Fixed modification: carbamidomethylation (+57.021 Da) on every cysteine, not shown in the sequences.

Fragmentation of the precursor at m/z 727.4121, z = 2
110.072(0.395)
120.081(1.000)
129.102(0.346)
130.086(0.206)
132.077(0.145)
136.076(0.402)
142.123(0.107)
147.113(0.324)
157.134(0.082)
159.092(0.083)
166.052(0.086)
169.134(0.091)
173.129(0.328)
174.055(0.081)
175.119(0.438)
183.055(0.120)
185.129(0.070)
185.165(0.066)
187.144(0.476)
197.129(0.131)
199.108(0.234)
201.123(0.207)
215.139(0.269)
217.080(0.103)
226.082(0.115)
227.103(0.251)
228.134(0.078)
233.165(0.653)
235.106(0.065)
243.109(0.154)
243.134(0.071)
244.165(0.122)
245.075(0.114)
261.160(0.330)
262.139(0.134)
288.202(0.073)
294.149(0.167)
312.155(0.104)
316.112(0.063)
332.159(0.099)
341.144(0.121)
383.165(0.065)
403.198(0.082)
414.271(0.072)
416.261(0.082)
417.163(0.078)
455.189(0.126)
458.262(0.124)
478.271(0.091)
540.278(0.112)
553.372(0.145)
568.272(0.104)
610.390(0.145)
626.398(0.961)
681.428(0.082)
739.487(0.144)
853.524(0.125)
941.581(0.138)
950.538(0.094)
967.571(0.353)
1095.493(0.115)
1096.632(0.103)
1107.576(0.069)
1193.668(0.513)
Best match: FIPENNLPLGLAR
Match confidence: 0.99
PTMs: none; Theoretical neutral mass: 1452.8089 Da; Error: +0.5 ppm; Precursor neutral mass: 1452.810 Da; Residues the ladder does not order: F1-I2, P3-E4, P8-L9, G10-A12
Peak labels:
110.072(0.395) "?"
120.081(1.000) "immonium F"
129.102(0.346) "?"
130.086(0.206) "?"
132.077(0.145) "?"
136.076(0.402) "?"
142.123(0.107) "?"
147.113(0.324) "?"
157.134(0.082) "?"
159.092(0.083) "?"
166.052(0.086) "?"
169.134(0.091) "?"
173.129(0.328) "?"
174.055(0.081) "?"
175.119(0.438) "y1"
183.055(0.120) "?"
185.129(0.070) "?"
185.165(0.066) "?"
187.144(0.476) "?"
197.129(0.131) "?"
199.108(0.234) "?"
201.123(0.207) "?"
215.139(0.269) "?"
217.080(0.103) "?"
226.082(0.115) "?"
227.103(0.251) "?"
228.134(0.078) "?"
233.165(0.653) "a2"
235.106(0.065) "?"
243.109(0.154) "?"
243.134(0.071) "?"
244.165(0.122) "?"
245.075(0.114) "?"
261.160(0.330) "b2"
262.139(0.134) "?"
288.202(0.073) "?"
294.149(0.167) "?"
312.155(0.104) "?"
316.112(0.063) "?"
332.159(0.099) "?"
341.144(0.121) "int PEN"
383.165(0.065) "?"
403.198(0.082) "?"
414.271(0.072) "?"
416.261(0.082) "y4"
417.163(0.078) "?"
455.189(0.126) "int PENN"
458.262(0.124) "?"
478.271(0.091) "?"
540.278(0.112) "?"
553.372(0.145) "?"
568.272(0.104) "int PENNL"
610.390(0.145) "?"
626.398(0.961) "y6"
681.428(0.082) "?"
739.487(0.144) "y7"
853.524(0.125) "y8"
941.581(0.138) "?"
950.538(0.094) "y9-NH3"
967.571(0.353) "y9"
1095.493(0.115) "?"
1096.632(0.103) "?"
1107.576(0.069) "?"
1193.668(0.513) "y11"

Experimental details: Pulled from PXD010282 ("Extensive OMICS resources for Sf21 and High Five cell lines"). Species in the dataset: Spodoptera frugiperda and Trichoplusia ni. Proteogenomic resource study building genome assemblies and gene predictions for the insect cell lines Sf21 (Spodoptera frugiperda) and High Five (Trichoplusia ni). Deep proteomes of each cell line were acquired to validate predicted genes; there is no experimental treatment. The sample: strain: Sf21; material: cells; extract: tryptic peptides, high pH reversed-phase prefractionated; method: MaxQuant Andromeda peak list, HCD FTMS. The digest was prepared with trypsin. Fragment m/z values are singly charged equivalents where a charge could be assigned, and as recorded otherwise.